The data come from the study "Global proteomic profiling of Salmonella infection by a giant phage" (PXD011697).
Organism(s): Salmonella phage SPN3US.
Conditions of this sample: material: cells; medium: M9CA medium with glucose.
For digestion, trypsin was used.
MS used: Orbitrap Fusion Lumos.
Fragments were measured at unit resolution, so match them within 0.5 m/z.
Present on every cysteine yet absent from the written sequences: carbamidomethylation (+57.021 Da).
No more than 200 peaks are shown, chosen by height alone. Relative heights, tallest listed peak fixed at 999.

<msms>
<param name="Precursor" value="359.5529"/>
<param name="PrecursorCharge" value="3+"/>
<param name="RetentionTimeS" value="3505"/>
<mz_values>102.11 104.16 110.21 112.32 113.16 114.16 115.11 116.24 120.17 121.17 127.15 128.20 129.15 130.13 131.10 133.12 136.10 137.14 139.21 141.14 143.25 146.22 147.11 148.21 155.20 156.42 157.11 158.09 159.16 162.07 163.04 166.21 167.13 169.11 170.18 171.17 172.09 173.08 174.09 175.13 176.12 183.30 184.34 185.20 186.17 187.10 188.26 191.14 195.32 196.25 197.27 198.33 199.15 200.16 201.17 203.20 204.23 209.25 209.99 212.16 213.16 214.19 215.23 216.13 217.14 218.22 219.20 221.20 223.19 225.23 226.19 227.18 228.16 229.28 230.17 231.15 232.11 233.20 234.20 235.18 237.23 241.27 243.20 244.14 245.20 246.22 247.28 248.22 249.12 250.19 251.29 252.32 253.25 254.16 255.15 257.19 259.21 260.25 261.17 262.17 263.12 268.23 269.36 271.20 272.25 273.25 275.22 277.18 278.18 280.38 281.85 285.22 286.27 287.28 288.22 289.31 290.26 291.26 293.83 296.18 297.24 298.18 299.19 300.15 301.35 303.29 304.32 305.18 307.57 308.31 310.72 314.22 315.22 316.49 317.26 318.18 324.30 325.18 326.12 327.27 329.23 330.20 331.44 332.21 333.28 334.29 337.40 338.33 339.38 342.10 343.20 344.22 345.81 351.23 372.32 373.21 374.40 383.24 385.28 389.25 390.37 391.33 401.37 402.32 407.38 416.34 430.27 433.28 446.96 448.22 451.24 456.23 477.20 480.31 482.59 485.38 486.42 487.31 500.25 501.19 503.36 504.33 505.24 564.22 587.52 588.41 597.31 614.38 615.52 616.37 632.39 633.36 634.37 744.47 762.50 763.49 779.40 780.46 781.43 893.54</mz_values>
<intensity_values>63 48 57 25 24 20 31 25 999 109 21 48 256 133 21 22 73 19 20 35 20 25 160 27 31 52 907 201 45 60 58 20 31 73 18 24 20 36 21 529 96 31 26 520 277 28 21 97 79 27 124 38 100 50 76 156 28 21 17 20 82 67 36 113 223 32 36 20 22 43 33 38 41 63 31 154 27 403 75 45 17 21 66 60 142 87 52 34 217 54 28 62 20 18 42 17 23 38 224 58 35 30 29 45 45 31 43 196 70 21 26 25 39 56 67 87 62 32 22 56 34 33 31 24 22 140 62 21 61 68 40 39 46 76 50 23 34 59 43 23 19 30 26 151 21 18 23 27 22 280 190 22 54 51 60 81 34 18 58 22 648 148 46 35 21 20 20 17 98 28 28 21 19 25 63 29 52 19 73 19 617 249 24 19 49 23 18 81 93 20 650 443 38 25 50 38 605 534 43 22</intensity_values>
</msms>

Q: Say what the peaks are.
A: 175.13 y(1) +R, 303.29 y(2) +K, 503.36 y(4) +LS, 632.39 y(5) +E, 779.40 y(6) +F, 446.96 y(7)++ +L, 185.20 b(2) +IA, 373.21 y(3)-NH3, 614.38 y(5)-H2O, 157.11 a(2) or y(1)-H2O, 390.37 y(6)++ or y(3), 120.17 F immonium, 504.33 y(4) 13C

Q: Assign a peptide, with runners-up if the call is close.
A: IALFELSKR (prob. 99%)

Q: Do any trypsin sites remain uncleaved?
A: 1, namely after K8.

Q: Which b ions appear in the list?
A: b2.